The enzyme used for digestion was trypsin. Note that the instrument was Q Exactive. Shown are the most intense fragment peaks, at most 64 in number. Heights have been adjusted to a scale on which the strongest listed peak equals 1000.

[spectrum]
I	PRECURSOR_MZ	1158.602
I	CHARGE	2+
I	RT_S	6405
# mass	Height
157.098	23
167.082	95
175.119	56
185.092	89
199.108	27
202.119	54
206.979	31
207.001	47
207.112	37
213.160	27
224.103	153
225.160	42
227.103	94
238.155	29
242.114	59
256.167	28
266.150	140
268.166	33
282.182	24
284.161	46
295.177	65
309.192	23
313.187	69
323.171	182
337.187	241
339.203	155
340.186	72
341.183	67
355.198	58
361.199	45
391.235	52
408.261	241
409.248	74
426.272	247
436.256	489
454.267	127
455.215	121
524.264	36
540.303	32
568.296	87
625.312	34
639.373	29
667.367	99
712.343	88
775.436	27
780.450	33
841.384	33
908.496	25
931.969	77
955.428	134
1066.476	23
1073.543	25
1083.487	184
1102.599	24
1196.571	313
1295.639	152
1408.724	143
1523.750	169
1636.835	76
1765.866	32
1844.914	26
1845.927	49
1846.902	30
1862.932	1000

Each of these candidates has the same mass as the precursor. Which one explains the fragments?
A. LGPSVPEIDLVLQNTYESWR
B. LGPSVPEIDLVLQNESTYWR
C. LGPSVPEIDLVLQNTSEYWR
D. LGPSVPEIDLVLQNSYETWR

It is B, LGPSVPEIDLVLQNESTYWR. Totals of matched b and y ions: 17 for A, 20 for B, 18 for C and 17 for D.

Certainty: 99%
Labelled peaks:
157.10  internal PS-CO
167.08  internal PS-H2O
175.12  y1
185.09  internal PS
199.11  internal PE-CO
213.16  internal LV
224.10  internal GPS-H2O
227.10  internal PE
242.11  internal GPS
266.15  internal PSV-H2O
268.17  b3
284.16  internal PSV
337.19  b4-H2O
340.19  internal PEI
341.18  internal GPSV
355.20  b4
361.20  y2
426.27  a5
436.26  b5-H2O
454.27  b5
455.22  internal PEID
524.26  y3
568.30  internal PEIDL
625.31  y4
667.37  internal PEIDLV
712.34  y5
775.44  b8-H2O
841.38  y6
931.97  y15++
955.43  y7
1073.54  y18++
1083.49  y8
1196.57  y9
1295.64  y10
1408.72  y11
1523.75  y12
1636.84  y13
1765.87  y14
1844.91  y15-H2O
1845.93  y15-H2O M+1
1862.93  y15